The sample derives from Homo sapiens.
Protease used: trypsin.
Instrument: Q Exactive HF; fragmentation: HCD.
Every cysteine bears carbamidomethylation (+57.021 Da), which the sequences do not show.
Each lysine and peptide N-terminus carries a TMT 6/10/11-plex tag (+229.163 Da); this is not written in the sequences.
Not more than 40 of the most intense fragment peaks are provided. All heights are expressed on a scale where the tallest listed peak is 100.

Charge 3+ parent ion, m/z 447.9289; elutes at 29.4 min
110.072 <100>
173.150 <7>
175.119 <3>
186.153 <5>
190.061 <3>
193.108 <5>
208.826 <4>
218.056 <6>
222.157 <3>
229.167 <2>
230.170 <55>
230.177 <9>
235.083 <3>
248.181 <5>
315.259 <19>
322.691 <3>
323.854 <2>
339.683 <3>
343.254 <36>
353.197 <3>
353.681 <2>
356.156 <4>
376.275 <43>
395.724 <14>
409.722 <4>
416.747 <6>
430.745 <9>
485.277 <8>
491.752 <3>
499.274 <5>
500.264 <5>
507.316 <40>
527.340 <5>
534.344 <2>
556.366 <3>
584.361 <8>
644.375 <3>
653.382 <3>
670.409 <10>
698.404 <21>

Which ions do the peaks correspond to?
ion	m/z
y1	376.28
y2	507.32
y3	644.38
y3^2	322.69
y7^2	500.26
b1	343.25
b3	527.34
b4	584.36
b5	698.40
y7-NH3^2	491.75
b6-NH3^2	409.72
a1	315.26
a4	556.37
a5	670.41
internal PSGN	356.16
immonium H	110.07
cleaved tag	230.17

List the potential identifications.
1) LPSGNHMK (confidence 99%)